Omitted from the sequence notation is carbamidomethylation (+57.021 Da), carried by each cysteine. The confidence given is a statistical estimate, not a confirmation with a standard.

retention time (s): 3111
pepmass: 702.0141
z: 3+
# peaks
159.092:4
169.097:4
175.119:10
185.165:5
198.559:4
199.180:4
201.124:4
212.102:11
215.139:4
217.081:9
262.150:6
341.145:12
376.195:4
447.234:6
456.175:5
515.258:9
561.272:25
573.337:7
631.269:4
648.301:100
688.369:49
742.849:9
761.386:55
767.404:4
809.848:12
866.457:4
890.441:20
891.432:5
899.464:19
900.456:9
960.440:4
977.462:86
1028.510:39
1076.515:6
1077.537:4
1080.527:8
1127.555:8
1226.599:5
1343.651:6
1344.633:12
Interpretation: KIW(diox)LDPNEVSEISNANSR, strong
Modifications: dioxidation on W3
Chemical formula: C89H142N26O33
Theoretical neutral mass: 2103.0233 Da
Mass error: -1.3 ppm
Intensity explained: 84%
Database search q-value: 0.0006
Protein: Ribosomal protein L19 (SMACR_12706, A0A8S8ZZE1)
Residues: 21-38
Organism: Sordaria macrospora
What each peak is:
159.092 imm(W)
175.119 y1
201.124 internal IS
212.102 internal PN
217.081 internal SE
262.150 y2
341.145 internal PNE
376.195 y3
447.234 y4
456.175 internal DPNE
561.272 y5
573.337 b4
631.269 y6-NH3
648.301 y6
688.369 b5
761.386 y7
767.404 b6-H2O
890.441 y8
899.464 b7
960.440 y9-NH3
977.462 y9
1028.510 b8
1076.515 y10
1127.555 b9
1343.651 b11

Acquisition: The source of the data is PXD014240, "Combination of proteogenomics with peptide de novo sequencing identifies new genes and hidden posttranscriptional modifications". The biological material was derived from Sordaria macrospora. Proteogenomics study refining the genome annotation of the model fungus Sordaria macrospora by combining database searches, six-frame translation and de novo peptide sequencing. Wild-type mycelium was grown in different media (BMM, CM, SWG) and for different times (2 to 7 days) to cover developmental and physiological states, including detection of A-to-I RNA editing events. Sample conditions: strain: R19027 (wild type); genotype: wild type; genome: PRJNA391581; material: mycelium; time: 7 days; medium: BMM liquid medium; method: trypsin digestion, pH 8. Digested with trypsin.